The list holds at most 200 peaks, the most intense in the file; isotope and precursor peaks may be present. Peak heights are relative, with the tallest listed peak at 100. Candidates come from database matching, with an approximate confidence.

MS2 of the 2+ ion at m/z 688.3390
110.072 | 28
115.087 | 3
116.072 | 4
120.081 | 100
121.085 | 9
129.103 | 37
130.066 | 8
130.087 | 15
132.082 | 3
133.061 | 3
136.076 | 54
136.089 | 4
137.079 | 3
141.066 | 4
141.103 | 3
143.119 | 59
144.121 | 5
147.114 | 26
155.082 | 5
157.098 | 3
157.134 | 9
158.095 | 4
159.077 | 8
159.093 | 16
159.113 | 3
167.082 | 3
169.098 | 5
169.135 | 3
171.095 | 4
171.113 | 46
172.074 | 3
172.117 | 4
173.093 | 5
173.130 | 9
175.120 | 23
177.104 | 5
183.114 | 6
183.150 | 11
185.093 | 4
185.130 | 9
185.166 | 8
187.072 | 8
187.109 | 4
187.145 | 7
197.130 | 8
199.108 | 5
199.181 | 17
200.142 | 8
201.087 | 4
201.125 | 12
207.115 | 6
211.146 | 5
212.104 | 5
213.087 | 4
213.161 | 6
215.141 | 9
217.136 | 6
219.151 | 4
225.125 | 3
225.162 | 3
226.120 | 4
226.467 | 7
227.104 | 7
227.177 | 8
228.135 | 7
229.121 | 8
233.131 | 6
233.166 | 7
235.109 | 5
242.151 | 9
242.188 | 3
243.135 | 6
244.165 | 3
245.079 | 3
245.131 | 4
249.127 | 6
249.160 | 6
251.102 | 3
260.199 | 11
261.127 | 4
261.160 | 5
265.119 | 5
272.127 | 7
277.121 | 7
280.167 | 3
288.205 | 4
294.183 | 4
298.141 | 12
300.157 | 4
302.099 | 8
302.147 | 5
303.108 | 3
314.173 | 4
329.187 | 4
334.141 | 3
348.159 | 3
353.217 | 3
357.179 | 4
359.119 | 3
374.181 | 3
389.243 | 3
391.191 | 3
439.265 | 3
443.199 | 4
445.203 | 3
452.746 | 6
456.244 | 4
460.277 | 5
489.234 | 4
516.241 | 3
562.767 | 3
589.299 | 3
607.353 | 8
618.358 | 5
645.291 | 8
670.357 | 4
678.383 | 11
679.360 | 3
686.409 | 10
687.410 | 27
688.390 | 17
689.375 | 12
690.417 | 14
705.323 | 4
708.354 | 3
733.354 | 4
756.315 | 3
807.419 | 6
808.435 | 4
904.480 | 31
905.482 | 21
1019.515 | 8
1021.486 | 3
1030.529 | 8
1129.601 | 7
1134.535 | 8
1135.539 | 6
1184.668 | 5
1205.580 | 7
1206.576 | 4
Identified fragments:
| m/z | ion |
|---|---|
| 147.11 | y1 |
| 260.20 | y2 |
| 389.24 | y3 |
| 460.28 | y4 |
| 607.35 | y5 |
| 678.38 | y6 |
| 807.42 | y7 |
| 904.48 | y8 |
| 452.75 | y8++ |
| 1019.52 | y9 |
| 1134.54 | y10 |
| 1205.58 | y11 |
| 171.11 | b2 |
| 242.15 | b3 |
| 357.18 | b4 |
| 129.10 | y1-H2O |
| 130.09 | y1-NH3 |
| 242.19 | y2-H2O |
| 143.12 | a2 |
| 298.14 | internal PEA |
| 300.16 | internal LAD |
| 302.10 | internal ADD |
| 314.17 | internal AEL |
| 348.16 | internal EAF |
| 645.29 | internal PEAFAE |
| 120.08 | F immonium |
| 121.09 | F immonium isotope |
| 144.12 | a2 isotope |
| 172.12 | b2 isotope |
| 905.48 | y8 isotope |
| 1135.54 | y10 isotope |
| 1206.58 | y11 isotope |
Best hit: GLADDPEAFAELK
Certainty: almost certain, 99%
Chemical formula: C61H94N14O22 | Calculated mass: 1374.6667 Da | Mass error: -2.4 ppm | Explained intensity: 41% | Precursor neutral mass: 1374.663 Da | Residues whose order the peaks leave open: G1-L2

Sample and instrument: Enzyme: trypsin. The fragmentation method was HCD.